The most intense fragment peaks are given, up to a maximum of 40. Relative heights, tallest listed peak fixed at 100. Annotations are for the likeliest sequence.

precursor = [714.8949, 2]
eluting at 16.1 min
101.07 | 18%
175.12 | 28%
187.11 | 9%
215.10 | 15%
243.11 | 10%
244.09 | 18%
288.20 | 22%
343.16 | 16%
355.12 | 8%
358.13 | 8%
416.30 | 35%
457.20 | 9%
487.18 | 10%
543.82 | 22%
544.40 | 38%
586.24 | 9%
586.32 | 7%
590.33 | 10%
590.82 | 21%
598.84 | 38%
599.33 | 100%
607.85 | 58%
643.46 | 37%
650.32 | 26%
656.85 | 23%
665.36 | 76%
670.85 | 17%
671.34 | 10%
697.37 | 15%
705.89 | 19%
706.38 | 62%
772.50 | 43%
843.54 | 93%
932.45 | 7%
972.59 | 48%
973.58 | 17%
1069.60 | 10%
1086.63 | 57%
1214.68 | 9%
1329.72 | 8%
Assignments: [(175.12, "y1"), (288.20, "y2"), (416.30, "y3"), (544.40, "y4"), (643.46, "y5"), (772.50, "y6"), (843.54, "y7"), (972.59, "y8"), (1086.63, "y9"), (543.82, "y9++"), (1214.68, "y10"), (607.85, "y10++"), (1329.72, "y11"), (665.36, "y11++"), (215.10, "b2"), (343.16, "b3"), (457.20, "b4"), (586.24, "b5"), (1069.60, "y9-NH3"), (598.84, "y10-H2O++"), (599.33, "y10-NH3++"), (656.85, "y11-NH3++"), (187.11, "a2"), (705.89, "precursor-H2O++"), (706.38, "precursor-NH3++"), (243.11, "int(QN)"), (244.09, "int(DQ)"), (358.13, "int(DQN)"), (487.18, "int(DQNE)"), (101.07, "immonium Q")]
First choice: VDQNEAEVKKLR (0.99)
Modifications: none
Formula: C60H105N19O21
Monoisotopic mass: 1427.7732 Da
Precursor error: +1.4 ppm
Order not fixed by the main ion series: none

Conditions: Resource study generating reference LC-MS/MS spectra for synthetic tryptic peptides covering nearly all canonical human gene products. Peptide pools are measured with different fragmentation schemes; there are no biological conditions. Recorded for this sample: run type: standard. Fragmentation used: HCD. No biological sample was used; the peptides were synthesised.